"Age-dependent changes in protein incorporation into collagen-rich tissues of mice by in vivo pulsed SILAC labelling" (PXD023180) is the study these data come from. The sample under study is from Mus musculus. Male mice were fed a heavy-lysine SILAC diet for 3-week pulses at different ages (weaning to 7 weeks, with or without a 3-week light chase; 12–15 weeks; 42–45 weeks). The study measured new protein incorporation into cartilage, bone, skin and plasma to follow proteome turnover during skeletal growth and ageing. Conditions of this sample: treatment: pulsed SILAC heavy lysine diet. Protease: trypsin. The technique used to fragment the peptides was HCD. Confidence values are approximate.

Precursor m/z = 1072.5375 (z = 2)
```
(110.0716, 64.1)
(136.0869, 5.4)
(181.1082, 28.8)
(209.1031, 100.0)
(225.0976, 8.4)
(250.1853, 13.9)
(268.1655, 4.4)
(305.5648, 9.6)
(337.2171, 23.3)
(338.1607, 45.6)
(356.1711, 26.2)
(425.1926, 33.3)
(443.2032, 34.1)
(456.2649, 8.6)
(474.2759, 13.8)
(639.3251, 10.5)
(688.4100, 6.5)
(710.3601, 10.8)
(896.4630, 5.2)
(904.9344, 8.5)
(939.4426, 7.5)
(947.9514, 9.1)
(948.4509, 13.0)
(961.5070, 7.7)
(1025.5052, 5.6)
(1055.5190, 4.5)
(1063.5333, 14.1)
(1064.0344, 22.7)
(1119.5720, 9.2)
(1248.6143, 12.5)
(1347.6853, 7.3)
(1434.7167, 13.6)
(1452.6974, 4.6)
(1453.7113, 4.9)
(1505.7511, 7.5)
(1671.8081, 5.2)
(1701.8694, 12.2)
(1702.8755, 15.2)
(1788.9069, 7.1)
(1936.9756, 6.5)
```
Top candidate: HAFSPVASVESASGETLHSPK(+6.02) (high)
Chemical formula: C87[13C]6H144N26O32
Calculated mass: 2143.0641 Da
Intensity explained: 91%
Organism: Mus musculus
Matched peaks:
m/z 110.07: immonium H
m/z 181.11: a2
m/z 209.10: b2
m/z 225.10: int. HS
m/z 250.19: y2
m/z 268.17: int. PVA
m/z 337.22: y3
m/z 338.16: b3-H2O
m/z 356.17: b3
m/z 425.19: b4-H2O
m/z 443.20: b4
m/z 456.26: y4-H2O
m/z 474.28: y4
m/z 639.33: b6
m/z 688.41: y6
m/z 710.36: b7
m/z 896.46: b9
m/z 947.95: b19^2
m/z 948.45: b19^2 13C
m/z 961.51: y9
m/z 1025.51: b10
m/z 1063.53: parent-H2O^2
m/z 1064.03: parent-NH3^2
m/z 1119.57: y11
m/z 1248.61: y12
m/z 1347.69: y13
m/z 1434.72: y14
m/z 1505.75: y15
m/z 1701.87: y17
m/z 1702.88: y17 13C
m/z 1788.91: y18